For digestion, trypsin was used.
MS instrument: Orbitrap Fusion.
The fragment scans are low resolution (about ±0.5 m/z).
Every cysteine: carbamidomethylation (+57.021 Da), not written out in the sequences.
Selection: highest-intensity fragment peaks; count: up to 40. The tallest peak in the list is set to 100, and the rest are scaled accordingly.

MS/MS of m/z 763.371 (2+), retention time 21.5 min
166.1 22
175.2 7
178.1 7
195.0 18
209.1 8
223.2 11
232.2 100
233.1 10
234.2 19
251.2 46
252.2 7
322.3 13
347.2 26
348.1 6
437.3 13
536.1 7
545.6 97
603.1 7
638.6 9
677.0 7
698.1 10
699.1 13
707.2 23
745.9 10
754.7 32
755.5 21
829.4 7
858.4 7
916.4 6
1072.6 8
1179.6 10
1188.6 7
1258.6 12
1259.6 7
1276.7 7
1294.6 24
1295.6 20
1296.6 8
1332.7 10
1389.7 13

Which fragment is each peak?
175.2 [y1]; 223.2 [a2]; 232.2 [y2]; 251.2 [b2]; 322.3 [b3]; 347.2 [y3]; 437.3 [b4]; 545.6 [y10++]; 603.1 [y11++]; 638.6 [y12++]; 698.1 [y13-H2O++]; 707.2 [y13++]; 754.7 [precursor-H2O++]; 829.4 [y7-NH3]; 1072.6 [y10-NH3]; 1179.6 [b11]; 1258.6 [y12-NH3]; 1259.6 [y12-NH3 iso1]; 1276.7 [b12-H2O]; 1294.6 [b12]; 1295.6 [b12 iso1]

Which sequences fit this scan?
- IHADGSVEVRDDGR (99%)

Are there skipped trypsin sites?
1, namely after R10.

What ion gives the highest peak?
m/z 232.2, ion y2, the last 2 residues (GR), charge 1+.

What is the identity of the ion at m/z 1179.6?
The ion b11 gives the peak at m/z 1179.6; it corresponds to the first 11 residues (IHADGSVEVRD), charge 1+.

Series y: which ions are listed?
y1, y2, y3, y10, y11, y12 and y13.